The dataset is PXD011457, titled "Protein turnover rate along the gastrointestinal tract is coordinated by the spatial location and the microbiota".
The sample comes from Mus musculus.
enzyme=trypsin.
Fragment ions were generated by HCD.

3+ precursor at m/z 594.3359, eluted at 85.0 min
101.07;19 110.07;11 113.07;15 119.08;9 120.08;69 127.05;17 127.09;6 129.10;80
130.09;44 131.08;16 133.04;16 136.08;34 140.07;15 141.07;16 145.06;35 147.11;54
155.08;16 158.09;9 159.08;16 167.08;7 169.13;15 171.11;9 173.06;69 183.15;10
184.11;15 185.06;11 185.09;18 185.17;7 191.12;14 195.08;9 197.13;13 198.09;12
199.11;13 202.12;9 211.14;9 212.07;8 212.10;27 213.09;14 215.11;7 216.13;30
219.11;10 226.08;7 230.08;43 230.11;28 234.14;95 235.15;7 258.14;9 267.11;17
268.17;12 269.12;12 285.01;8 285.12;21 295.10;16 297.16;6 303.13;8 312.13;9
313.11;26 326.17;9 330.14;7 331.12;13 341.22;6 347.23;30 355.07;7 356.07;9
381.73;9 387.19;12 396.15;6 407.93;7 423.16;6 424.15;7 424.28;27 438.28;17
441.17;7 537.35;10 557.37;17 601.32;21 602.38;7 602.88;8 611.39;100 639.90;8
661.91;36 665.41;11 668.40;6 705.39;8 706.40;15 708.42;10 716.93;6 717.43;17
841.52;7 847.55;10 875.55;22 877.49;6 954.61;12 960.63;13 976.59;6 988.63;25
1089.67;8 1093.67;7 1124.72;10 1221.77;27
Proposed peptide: DGGTQTPGLLRQPLLSK (firm, 99%)
Modified residues: none
Monoisotopic mass: 1779.9843 Da
Cleavages seen: 12 of 16
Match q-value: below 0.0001
From protein: Sodium/hydrogen exchanger 2 (Slc9a2, Q3ZAS0)
Protein's organism: Mus musculus
Observed mass: 1779.986 Da
Residues the ladder does not order: D1-G2, G8-L9, R11-Q12, P13-L14
Annotated peaks:
  611.39 y11++
  234.14 y2
  129.10 y1-H2O
  173.06 b2
  147.11 y1
  130.09 y1-NH3
  230.08 b3
  661.91 y12++
  145.06 a2
  347.23 y3
  216.13 y2-H2O
  230.11 int TQ
  1221.77 y11
  212.10 int TQ-H2O
  313.11 b4-H2O
  101.07 immonium Q
  717.43 y13-NH3++
  557.37 y5
  131.08 int GT-CO
  141.07 int GT-H2O
  159.08 int GT
  155.08 int PG
  199.11 int TP
  331.12 b4
  268.17 int PGL
  954.61 y8
  665.41 int PGLLRQ
  183.15 int PL-CO
  1124.72 y10
  537.35 int PGLLR
  202.12 int TQ-CO
  171.11 int GL
  211.14 int PL
  212.07 b3-H2O
  602.88 y11-NH3++
  303.13 a4
  841.52 y7
  602.38 y11-H2O++
  441.17 b5-H2O
  668.40 y6-NH3
  716.93 y13-H2O++
  127.09 int PG-CO